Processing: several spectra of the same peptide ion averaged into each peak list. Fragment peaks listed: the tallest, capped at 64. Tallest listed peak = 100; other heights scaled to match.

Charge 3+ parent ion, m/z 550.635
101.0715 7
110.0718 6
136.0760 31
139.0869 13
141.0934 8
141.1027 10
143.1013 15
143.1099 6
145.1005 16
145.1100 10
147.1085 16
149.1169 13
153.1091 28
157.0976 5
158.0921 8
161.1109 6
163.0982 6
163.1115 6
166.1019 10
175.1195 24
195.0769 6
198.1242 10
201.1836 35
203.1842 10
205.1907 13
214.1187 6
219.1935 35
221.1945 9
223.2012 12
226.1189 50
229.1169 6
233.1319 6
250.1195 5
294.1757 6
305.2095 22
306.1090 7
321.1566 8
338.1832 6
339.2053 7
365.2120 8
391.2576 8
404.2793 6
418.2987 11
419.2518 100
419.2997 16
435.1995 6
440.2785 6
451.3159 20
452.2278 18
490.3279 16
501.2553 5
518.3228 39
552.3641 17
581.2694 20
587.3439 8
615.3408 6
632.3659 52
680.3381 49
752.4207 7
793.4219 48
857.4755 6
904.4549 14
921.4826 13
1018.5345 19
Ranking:
1. [+304.2054]-NVNPQIVENYR, 99%
Formula: C65[13C]7H116N21[15N]O22
Calculated mass: 1648.8840 Da
Explained intensity: 49%
Protein match: Peptidase T (pepT, P29745)
Order not fixed by the main ion series: N1-V2
Peak labels: y1 +R at 175.1195; y2 +Y at 338.1832; y3 +N at 452.2278; y4 +E at 581.2694; y5 +V at 680.3381; y6 +I at 793.4219; y7 +Q at 921.4826; y8 +P at 1018.5345; b2 +[+304.2054]-NV at 518.3228; b3 +N at 632.3659; b5 +PQ at 857.4755; y1-NH3 at 158.0921; y2-NH3 at 321.1566; y3-NH3 at 435.1995; y7-NH3 at 904.4549; y8-NH3++ at 501.2553; b3-NH3 at 615.3408; a1 at 391.2576; a2 at 490.3279; int. PQ-CO at 198.1242; int. VN at 214.1187; int. PQ at 226.1189; int. VE at 229.1169; int. PQI at 339.2053; imm Q at 101.0715; imm Y at 136.0760; whole tag at 305.2095

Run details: The sample material stems from Escherichia coli. Note that fragmentation was by HCD.